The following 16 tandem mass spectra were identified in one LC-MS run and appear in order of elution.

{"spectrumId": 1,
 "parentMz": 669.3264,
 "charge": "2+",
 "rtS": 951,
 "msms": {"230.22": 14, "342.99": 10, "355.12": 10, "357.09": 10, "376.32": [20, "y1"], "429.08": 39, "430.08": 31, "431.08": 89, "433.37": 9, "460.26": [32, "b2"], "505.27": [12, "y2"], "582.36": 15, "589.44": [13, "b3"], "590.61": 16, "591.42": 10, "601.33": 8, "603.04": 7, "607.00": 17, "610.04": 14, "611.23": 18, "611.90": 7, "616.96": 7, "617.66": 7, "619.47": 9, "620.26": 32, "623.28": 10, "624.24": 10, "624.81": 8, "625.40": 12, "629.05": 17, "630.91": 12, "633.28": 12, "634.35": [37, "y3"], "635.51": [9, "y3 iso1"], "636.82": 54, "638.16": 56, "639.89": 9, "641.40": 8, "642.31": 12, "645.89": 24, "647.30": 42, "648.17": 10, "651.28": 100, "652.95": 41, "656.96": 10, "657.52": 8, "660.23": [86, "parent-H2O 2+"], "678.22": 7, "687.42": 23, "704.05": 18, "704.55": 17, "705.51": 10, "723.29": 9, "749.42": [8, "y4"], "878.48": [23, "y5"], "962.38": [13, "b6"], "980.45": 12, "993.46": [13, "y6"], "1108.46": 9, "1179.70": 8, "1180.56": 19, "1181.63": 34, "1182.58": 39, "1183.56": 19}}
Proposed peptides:
- (tmt)-DDEDEEK(tmt), probability 99%
PTMs: a TMT 6/10/11-plex tag on the N-terminus and a TMT 6/10/11-plex tag on K7; Precursor error: -1.3 ppm; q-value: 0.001; Protein's organism: Mus musculus; Observed mass: 1336.638 Da; Order taken from the database: none

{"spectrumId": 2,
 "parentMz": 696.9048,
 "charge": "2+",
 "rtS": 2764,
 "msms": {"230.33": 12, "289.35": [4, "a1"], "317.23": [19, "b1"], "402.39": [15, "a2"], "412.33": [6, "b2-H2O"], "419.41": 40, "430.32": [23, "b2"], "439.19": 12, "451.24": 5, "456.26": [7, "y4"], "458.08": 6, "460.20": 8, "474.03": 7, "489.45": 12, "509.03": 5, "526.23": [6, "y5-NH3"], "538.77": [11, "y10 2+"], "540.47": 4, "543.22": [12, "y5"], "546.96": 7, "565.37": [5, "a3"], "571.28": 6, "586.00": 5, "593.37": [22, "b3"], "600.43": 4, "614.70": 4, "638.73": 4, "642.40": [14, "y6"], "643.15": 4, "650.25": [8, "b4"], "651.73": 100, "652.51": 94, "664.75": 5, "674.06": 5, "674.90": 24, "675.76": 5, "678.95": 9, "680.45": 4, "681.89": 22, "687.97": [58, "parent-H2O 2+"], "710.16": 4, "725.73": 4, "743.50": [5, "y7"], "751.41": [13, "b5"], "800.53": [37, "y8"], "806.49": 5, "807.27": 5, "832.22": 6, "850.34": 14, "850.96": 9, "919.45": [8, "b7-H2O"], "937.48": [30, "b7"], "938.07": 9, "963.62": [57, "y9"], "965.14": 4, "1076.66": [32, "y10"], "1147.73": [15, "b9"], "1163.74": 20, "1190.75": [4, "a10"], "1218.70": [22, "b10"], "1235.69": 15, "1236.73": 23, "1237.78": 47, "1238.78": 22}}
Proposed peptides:
- (tmt)-SIYGTVSPIAR, probability 99%
PTMs: a TMT 6/10/11-plex tag on the N-terminus; Precursor error: -1.8 ppm; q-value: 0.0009; Protein's organism: Mus musculus; Observed mass: 1391.795 Da; Order taken from the database: P8-I9

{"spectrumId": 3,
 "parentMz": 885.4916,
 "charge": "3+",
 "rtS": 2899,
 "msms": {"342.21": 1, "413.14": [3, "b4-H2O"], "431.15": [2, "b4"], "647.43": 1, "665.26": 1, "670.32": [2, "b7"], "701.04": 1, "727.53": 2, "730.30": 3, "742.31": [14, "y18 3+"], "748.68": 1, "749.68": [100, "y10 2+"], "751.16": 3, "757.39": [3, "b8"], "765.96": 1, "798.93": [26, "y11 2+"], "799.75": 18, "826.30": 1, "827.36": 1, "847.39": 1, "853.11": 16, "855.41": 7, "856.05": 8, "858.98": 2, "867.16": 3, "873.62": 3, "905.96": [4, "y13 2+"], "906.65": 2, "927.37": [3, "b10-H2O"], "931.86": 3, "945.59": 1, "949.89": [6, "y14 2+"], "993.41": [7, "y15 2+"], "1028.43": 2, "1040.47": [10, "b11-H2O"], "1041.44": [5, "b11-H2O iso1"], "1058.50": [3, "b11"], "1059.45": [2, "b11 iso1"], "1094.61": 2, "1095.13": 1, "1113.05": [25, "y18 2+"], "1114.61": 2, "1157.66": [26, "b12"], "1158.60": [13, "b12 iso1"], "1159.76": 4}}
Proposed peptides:
- (ac)-SETAPAASSTLVPAPVEK(tmt)PSSK(tmt), probability 99%
PTMs: acetylation on the N-terminus, a TMT 6/10/11-plex tag on K18 and a TMT 6/10/11-plex tag on K22; Precursor error: -1.9 ppm; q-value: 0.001; Protein's organism: Mus musculus; Observed mass: 2653.453 Da; Order taken from the database: S1-A4, P5-A7, T10-L11, P13-K22

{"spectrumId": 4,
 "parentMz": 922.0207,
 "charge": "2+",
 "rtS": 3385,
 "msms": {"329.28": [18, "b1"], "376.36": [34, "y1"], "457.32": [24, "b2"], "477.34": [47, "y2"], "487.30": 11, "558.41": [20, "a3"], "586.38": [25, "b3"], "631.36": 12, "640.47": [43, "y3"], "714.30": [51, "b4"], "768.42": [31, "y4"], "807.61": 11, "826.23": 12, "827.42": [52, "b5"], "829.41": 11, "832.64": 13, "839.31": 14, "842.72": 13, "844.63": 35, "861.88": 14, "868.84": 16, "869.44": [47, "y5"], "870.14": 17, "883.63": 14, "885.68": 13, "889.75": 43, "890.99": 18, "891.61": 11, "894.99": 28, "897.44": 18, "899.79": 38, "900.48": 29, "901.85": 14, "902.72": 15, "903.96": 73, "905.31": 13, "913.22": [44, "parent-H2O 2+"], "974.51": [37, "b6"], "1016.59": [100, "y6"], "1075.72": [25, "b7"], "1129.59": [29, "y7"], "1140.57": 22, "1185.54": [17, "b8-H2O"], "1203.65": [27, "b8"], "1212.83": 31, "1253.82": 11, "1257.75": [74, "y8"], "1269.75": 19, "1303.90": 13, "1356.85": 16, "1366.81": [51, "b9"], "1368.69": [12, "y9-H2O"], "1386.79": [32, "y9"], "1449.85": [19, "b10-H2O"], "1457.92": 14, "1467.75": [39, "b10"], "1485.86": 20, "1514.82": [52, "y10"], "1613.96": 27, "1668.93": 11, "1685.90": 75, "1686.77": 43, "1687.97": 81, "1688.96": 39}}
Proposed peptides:
- (tmt)-VQEQIFTQYTK(tmt), probability 99%
PTMs: a TMT 6/10/11-plex tag on the N-terminus and a TMT 6/10/11-plex tag on K11; Precursor error: -1.3 ppm; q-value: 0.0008; Protein's organism: Mus musculus; Observed mass: 1842.027 Da; Order taken from the database: none

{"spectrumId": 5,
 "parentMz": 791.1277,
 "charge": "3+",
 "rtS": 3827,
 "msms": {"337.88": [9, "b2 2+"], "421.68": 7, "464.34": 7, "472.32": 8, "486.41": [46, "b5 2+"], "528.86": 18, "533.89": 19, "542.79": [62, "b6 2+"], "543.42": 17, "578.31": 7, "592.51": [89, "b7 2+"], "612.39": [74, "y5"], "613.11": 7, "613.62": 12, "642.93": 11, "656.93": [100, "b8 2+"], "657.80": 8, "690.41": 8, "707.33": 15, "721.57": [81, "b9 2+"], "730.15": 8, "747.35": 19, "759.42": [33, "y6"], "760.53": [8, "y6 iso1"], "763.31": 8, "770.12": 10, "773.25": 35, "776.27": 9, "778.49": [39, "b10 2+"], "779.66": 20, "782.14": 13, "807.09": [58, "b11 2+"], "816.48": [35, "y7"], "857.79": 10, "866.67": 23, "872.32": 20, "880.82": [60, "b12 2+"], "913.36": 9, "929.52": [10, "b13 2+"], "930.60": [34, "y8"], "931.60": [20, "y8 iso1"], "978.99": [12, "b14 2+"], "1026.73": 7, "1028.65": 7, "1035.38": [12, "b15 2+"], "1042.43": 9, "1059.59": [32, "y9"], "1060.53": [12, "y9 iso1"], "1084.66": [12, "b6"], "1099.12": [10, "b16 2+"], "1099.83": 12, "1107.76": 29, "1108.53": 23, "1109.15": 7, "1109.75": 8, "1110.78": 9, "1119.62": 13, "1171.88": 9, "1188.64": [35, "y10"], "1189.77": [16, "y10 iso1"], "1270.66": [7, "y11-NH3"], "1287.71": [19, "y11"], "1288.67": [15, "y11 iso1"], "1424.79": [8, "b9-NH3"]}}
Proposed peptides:
- (tmt)-SK(tmt)PVTIVEENGFPVLQR, probability 99%
PTMs: a TMT 6/10/11-plex tag on the N-terminus and a TMT 6/10/11-plex tag on K2; Precursor error: -2.7 ppm; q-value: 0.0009; Protein's organism: Mus musculus; Observed mass: 2370.361 Da; Order taken from the database: S1-K2, P3-T5

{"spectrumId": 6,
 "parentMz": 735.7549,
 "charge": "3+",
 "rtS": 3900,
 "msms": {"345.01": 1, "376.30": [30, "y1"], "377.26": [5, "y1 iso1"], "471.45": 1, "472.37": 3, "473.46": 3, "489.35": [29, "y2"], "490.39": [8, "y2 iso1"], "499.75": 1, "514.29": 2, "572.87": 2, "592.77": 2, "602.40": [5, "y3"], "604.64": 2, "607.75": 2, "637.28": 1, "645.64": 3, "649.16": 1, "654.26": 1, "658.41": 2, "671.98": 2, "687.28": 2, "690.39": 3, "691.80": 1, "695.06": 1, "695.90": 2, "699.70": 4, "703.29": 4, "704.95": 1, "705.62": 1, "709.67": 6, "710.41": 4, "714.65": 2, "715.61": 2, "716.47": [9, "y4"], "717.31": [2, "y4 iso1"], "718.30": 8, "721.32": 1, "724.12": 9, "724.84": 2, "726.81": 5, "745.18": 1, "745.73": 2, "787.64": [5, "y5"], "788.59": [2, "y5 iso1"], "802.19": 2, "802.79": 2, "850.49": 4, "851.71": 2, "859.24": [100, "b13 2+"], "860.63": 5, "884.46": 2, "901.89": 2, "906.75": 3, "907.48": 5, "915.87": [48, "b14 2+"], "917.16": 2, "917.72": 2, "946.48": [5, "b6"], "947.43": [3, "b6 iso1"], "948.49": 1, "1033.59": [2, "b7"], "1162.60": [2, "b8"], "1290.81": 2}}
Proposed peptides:
- (tmt)-LEPYTLSEQQANLIK(tmt), probability 99%
PTMs: a TMT 6/10/11-plex tag on the N-terminus and a TMT 6/10/11-plex tag on K15; Precursor error: -1.3 ppm; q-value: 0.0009; Protein's organism: Mus musculus; Observed mass: 2204.243 Da; Order taken from the database: L1-L6

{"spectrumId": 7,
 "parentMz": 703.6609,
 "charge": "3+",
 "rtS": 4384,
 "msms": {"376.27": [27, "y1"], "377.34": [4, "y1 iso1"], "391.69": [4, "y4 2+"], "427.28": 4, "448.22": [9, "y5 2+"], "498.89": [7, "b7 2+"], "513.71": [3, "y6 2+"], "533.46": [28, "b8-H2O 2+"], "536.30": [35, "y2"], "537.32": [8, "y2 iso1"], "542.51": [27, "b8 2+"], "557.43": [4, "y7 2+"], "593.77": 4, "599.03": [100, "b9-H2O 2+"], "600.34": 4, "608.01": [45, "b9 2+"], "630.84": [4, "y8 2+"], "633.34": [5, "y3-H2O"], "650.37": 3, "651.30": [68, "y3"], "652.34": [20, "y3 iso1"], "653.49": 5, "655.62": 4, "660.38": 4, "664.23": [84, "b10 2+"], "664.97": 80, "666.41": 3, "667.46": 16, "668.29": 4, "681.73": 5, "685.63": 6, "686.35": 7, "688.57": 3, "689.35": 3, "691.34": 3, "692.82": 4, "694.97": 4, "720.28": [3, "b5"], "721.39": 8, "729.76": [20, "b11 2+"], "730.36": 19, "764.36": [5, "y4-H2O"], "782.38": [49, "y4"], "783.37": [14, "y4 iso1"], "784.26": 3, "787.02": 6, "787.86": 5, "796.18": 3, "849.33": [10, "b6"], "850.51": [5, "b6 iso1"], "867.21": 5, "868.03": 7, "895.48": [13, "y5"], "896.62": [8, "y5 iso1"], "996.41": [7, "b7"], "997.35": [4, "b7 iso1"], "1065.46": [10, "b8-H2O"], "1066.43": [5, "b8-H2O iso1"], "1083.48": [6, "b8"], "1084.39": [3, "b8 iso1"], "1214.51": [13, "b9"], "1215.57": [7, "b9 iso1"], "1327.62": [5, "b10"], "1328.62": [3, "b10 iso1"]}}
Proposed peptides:
- (tmt)-MAC(cam)GAEFSMLMDC(cam)K(tmt), probability 99%
PTMs: a TMT 6/10/11-plex tag on the N-terminus, carbamidomethylation on C3, carbamidomethylation on C13 and a TMT 6/10/11-plex tag on K14; Precursor error: -1.4 ppm; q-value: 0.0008; Protein's organism: Mus musculus; Observed mass: 2107.961 Da; Order taken from the database: M1-A5

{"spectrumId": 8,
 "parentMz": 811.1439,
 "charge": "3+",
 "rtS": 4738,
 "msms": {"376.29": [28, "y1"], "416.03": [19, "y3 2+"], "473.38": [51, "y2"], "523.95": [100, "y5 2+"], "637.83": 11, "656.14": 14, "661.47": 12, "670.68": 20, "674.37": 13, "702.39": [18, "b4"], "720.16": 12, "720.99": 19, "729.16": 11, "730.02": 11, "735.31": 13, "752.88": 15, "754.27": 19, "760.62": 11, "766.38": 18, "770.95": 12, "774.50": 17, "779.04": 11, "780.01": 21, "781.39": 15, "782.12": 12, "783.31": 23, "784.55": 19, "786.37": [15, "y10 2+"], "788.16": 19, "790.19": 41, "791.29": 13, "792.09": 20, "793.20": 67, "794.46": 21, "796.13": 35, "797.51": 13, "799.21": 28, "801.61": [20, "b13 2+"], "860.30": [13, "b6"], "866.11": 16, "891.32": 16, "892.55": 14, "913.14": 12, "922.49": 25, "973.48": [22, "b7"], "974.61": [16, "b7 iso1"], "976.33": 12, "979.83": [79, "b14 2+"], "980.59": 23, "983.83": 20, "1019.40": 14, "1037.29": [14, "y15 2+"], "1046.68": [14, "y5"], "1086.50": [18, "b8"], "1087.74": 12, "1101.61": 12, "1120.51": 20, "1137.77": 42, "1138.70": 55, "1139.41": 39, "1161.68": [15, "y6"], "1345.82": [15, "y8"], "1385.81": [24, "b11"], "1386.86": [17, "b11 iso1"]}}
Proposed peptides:
- (tmt)-ETLESALIALDSEK(tmt)PK(tmt), probability 99%
PTMs: a TMT 6/10/11-plex tag on the N-terminus, a TMT 6/10/11-plex tag on K14 and a TMT 6/10/11-plex tag on K16; Precursor error: -3.7 ppm; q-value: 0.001; Protein's organism: Mus musculus; Observed mass: 2430.410 Da; Order taken from the database: T2-E4, S5-A6, A9-L10, S12-E13

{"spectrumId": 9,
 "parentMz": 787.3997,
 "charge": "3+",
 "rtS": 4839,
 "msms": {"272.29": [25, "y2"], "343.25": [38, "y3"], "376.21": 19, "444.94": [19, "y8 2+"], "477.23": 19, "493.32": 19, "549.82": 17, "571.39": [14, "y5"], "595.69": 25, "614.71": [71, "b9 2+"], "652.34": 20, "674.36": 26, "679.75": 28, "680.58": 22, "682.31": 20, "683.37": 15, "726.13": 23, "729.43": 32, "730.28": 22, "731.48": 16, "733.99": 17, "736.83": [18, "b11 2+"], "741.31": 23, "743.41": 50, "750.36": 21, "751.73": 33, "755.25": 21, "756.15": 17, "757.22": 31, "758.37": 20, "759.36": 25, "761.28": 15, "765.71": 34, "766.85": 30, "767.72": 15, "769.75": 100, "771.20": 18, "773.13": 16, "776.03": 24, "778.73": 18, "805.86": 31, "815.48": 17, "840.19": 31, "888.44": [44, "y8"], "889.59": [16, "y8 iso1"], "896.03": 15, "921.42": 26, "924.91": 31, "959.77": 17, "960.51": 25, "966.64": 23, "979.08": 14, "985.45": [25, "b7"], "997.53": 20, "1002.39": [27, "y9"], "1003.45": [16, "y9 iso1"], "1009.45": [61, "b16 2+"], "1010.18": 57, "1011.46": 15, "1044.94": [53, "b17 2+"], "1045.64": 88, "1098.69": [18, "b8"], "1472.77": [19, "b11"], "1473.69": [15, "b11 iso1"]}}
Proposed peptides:
- (tmt)-AGQLEAWLEMNPGYEVAPR, probability 90%
PTMs: a TMT 6/10/11-plex tag on the N-terminus; Precursor error: -2.6 ppm; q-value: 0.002; Protein's organism: Mus musculus; Observed mass: 2359.177 Da; Order taken from the database: A1-W7, P12-Y14, E15-V16, P18-R19

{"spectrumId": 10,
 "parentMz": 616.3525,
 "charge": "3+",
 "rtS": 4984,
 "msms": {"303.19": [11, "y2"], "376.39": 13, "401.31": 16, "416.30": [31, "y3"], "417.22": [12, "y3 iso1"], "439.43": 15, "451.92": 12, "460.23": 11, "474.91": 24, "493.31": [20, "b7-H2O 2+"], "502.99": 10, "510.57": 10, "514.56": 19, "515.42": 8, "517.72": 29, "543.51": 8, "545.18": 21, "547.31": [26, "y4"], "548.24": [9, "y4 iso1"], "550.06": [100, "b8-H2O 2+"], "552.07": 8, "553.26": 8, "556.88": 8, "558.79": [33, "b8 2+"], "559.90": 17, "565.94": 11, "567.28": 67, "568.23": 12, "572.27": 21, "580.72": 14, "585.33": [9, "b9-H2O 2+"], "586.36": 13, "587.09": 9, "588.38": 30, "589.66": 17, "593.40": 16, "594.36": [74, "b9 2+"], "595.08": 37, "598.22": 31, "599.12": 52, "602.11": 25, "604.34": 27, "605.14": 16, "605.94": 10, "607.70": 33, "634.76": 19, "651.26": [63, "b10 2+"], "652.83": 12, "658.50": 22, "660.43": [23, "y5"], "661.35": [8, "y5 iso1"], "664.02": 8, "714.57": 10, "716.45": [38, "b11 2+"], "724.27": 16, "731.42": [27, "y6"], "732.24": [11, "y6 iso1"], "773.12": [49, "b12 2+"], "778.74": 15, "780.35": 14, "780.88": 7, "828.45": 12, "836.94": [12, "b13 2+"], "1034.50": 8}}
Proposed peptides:
- (tmt)-TVQC(cam)IATIALMIQR, probability 90%
PTMs: a TMT 6/10/11-plex tag on the N-terminus and carbamidomethylation on C4; Precursor error: -0.8 ppm; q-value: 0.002; Protein's organism: Mus musculus; Observed mass: 1846.036 Da; Order taken from the database: T1-I8

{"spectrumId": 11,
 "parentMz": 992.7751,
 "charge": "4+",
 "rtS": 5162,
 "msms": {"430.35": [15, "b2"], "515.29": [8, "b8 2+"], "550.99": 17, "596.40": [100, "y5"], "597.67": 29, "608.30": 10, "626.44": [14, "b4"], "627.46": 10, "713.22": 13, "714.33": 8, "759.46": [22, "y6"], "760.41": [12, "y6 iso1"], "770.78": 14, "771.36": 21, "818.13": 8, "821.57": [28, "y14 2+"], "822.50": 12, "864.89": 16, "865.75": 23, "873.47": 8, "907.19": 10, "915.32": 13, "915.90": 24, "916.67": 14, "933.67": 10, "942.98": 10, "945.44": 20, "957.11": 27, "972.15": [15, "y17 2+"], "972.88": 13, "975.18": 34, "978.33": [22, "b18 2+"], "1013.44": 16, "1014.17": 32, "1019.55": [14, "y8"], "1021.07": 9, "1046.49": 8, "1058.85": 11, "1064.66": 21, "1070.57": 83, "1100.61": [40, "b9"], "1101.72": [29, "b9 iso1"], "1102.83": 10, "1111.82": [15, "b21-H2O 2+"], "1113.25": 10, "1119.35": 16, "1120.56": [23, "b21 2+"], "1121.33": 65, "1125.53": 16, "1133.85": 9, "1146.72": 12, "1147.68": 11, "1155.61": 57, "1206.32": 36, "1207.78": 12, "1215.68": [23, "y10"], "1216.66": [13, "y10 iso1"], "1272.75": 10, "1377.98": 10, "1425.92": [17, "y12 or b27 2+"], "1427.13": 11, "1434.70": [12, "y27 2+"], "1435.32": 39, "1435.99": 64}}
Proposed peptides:
- (tmt)-TVPVSSNDAPSGTLQEAAALTSTDPLPVFLYPPVQR, probability 90%
PTMs: a TMT 6/10/11-plex tag on the N-terminus; Precursor error: -1.7 ppm; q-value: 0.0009; Protein's organism: Mus musculus; Observed mass: 3967.071 Da; Order taken from the database: T1-V2, P3-V4, S5-D8, P10-A18, L20-T21, T23-L26, P27-V28, F29-L30, P32-R36

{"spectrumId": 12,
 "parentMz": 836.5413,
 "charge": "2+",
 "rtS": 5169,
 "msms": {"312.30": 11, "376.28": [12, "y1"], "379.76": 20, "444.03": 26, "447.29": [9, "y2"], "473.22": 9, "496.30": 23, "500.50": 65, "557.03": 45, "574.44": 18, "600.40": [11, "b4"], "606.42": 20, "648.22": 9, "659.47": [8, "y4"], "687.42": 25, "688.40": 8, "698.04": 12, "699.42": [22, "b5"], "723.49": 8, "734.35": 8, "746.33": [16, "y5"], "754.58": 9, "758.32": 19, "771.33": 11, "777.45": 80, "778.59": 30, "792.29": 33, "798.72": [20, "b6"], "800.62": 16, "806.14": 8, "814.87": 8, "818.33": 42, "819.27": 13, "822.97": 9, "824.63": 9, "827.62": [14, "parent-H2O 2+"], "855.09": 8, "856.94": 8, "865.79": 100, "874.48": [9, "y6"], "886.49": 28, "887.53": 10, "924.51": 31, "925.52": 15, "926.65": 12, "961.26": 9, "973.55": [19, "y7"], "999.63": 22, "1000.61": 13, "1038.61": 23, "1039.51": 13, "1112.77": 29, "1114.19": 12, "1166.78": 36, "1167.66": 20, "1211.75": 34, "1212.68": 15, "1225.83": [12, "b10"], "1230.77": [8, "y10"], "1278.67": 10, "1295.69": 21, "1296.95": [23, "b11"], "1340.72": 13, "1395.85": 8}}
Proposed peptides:
- (tmt)-VLSAVVQSLVAK(tmt), probability 90%
PTMs: a TMT 6/10/11-plex tag on the N-terminus and a TMT 6/10/11-plex tag on K12; Precursor error: -1.2 ppm; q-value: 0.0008; Protein's organism: Mus musculus; Observed mass: 1671.068 Da; Order taken from the database: V1-L2, S3-A4, L9-V10

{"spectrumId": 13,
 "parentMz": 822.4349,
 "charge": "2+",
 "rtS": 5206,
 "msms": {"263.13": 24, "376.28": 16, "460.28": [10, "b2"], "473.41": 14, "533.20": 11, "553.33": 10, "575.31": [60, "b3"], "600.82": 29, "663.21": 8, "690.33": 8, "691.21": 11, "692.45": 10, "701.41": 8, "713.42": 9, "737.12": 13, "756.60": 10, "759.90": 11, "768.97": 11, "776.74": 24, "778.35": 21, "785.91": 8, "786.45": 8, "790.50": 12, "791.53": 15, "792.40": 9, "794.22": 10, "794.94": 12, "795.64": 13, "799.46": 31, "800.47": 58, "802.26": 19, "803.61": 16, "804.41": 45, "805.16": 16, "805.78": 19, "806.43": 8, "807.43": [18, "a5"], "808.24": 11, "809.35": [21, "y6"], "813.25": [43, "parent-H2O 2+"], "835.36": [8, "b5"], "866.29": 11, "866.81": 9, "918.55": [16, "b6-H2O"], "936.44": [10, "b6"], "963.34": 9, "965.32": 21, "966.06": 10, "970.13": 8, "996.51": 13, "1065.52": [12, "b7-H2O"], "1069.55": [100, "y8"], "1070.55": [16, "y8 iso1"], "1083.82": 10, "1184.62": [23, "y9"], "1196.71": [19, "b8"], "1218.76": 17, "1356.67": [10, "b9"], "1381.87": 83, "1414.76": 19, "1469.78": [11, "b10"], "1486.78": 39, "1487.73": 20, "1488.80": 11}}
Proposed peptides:
- (tmt)-TEDFLTFLC(cam)LR, probability 99%
PTMs: a TMT 6/10/11-plex tag on the N-terminus and carbamidomethylation on C9; Precursor error: -2.4 ppm; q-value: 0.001; Protein's organism: Mus musculus; Observed mass: 1642.855 Da; Order taken from the database: T1-E2, F4-L5, F7-L8

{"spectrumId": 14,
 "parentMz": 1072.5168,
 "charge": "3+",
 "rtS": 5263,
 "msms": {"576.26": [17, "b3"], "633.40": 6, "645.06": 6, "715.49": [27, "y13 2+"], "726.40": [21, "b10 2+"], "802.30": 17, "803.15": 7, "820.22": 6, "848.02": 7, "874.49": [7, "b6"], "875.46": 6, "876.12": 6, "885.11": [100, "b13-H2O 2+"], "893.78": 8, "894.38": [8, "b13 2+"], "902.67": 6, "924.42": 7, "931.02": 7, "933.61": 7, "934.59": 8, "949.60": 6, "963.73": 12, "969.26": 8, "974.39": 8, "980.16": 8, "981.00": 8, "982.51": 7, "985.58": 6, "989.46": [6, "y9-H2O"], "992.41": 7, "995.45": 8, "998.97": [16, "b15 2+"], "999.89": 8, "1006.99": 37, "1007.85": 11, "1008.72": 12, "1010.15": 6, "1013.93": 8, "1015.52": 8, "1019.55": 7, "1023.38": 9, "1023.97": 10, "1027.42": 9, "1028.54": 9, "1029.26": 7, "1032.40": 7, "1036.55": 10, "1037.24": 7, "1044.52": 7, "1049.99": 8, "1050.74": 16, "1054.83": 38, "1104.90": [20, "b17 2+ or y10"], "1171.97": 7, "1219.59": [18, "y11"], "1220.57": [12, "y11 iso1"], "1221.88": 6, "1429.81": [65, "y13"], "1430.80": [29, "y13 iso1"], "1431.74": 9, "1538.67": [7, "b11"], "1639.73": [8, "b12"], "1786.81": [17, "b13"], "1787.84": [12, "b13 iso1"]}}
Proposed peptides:
- (tmt)-SC(cam)VPNSPMWYSTFPIDPGTLDTMLTR, probability 90%
PTMs: a TMT 6/10/11-plex tag on the N-terminus and carbamidomethylation on C2; Precursor error: -1.7 ppm; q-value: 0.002; Protein's organism: Mus musculus; Observed mass: 3214.529 Da; Order taken from the database: S1-V3, P4-S6, P7-Y10, P14-I15, D16-R26

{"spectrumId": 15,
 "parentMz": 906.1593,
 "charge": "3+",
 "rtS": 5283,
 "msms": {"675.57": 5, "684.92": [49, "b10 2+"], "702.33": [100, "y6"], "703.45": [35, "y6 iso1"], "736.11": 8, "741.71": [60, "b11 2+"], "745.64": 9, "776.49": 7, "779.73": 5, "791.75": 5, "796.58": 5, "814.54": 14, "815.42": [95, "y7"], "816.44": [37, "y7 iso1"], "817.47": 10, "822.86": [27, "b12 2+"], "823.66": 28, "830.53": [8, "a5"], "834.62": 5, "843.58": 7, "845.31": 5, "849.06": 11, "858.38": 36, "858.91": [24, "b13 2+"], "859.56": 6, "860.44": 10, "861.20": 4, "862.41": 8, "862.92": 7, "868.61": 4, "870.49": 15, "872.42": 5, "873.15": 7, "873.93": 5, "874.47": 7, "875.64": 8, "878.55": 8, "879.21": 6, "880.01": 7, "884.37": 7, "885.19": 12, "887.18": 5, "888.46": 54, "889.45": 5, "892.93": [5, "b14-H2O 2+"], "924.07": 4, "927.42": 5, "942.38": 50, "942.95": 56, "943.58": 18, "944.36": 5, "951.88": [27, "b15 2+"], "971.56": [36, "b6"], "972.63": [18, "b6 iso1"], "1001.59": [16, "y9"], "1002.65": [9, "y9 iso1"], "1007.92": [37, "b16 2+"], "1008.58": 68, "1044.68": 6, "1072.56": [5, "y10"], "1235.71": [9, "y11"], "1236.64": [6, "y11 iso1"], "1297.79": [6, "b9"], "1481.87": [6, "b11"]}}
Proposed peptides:
- (tmt)-QNWSLLPTQAIYASVLPGELMR, probability 90%
PTMs: a TMT 6/10/11-plex tag on the N-terminus; Precursor error: -2.2 ppm; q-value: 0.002; Protein's organism: Mus musculus; Observed mass: 2715.456 Da; Order taken from the database: Q1-L6, P7-Q9, S14-V15, P17-R22

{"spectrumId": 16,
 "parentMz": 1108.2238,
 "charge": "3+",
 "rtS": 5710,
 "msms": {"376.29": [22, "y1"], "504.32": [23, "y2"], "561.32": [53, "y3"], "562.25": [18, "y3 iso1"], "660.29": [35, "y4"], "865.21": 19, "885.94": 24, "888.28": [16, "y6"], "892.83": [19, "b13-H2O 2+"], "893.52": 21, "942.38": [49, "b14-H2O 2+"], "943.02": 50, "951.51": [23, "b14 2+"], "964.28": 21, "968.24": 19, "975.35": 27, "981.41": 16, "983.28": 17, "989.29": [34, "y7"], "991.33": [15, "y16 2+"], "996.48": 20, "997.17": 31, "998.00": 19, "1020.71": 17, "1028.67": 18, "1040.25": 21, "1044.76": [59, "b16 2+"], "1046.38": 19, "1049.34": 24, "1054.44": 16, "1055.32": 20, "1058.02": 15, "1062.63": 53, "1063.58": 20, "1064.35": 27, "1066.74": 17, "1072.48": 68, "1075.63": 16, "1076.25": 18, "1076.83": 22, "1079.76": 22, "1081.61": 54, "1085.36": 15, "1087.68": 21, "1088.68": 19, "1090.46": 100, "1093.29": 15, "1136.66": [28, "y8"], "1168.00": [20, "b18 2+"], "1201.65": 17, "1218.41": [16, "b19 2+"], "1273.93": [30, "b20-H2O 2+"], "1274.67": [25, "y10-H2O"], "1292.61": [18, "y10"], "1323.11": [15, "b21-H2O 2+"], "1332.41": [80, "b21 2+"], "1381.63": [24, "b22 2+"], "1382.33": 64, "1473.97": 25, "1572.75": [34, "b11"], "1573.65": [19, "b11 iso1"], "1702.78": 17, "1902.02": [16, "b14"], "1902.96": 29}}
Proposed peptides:
- (tmt)-ELPQEEEEEMVETVEGVFTEVVGQK(tmt), probability 99%
PTMs: a TMT 6/10/11-plex tag on the N-terminus and a TMT 6/10/11-plex tag on K25; Precursor error: -2.5 ppm; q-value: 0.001; Protein's organism: Mus musculus; Observed mass: 3321.650 Da; Order taken from the database: E1-E9, M10-V11, E12-V14, E20-V21

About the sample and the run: Sample: Mus musculus. The study asks which proteins associate with MIR (a SINE transposable element family) in mouse embryonic stem cells. Cell lines expressing biotinylated dCas9 with MIR-targeting sgRNAs were used for CAPTURE2.0 biotin pull-down, and the captured proteins were quantified by TMT-labelled mass spectrometry, with the conditions multiplexed in one run. Sample details: strain: embryonic stem cells; material: cells; extract: CAPTURE2.0 biotin pull-down (biotinylated dCas9 with MIR-targeting sgRNAs). Enzyme used for proteolysis: trypsin. Fragmentation was carried out by CID, with Orbitrap Eclipse as the instrument. Low-resolution MS/MS; allow 0.5 m/z on fragment masses.